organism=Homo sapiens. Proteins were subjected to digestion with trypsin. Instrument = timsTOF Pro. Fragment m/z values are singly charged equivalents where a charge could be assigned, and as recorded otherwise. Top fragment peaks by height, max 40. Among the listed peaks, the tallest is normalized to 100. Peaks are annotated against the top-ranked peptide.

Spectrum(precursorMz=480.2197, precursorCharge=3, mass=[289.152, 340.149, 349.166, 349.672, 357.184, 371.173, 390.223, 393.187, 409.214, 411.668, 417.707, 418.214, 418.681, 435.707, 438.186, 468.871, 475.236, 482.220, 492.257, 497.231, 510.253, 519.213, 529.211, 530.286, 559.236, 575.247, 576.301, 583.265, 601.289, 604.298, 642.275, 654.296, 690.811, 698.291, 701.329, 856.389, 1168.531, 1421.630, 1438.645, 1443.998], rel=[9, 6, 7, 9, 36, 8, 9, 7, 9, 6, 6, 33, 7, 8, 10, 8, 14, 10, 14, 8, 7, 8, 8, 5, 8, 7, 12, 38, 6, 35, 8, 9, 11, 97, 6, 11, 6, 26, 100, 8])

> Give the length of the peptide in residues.
The peptide has 10 residues.

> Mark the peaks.
a3+ (390.223), b3+ (418.214), y3+ (482.220), b8++ (559.236), a4+ (576.301), y4+ (583.265), b4+ (604.298), y9-NH3++ (654.296), y5+ (698.291), b6+ (856.389), prec+ (1438.645)

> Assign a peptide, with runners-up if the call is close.
NRFWHDTC[+57.0215]FR
Reliability: 99%

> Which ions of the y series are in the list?
y3, y4 and y5.